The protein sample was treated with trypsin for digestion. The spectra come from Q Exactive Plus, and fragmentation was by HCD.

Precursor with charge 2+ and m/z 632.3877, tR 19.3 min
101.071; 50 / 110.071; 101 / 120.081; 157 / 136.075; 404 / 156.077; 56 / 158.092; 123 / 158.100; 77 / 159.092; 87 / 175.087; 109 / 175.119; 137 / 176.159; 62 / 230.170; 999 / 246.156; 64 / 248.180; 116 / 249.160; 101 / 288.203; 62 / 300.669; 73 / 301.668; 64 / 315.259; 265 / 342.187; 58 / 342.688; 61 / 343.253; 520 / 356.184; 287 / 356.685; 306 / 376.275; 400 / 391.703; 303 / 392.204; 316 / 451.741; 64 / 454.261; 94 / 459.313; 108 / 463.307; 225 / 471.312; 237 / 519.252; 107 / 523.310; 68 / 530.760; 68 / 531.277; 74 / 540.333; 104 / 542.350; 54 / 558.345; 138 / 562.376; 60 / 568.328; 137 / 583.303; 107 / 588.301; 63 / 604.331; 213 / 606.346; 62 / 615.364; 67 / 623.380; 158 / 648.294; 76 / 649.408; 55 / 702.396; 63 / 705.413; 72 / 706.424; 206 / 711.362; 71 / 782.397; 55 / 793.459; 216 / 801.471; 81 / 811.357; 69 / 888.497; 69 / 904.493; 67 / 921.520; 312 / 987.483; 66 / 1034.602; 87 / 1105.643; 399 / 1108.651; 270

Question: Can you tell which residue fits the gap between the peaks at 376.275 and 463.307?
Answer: The residue mass of serine (S) is 87.032, which matches the gap of 87.032.

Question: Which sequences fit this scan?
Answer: [+229.1629]-IQSGSVSK[+229.1629] (99%)

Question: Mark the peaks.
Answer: Imm-Q 101.071 | tag ion 230.170 | a1 315.259 | b1 343.253 | y1 376.275 | y2 463.307 | b2 471.312 | b3-H2O 540.333 | b3 558.345 | y3 562.376 | b4 615.364 | p-H2O(2+) 623.380 | y4 649.408 | b5 702.396 | y5 706.424 | y6 793.459 | b6 801.471 | b7 888.497 | y7-NH3 904.493 | y7 921.520

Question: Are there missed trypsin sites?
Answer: No.

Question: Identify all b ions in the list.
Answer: b1, b2, b3, b4, b5, b6 and b7.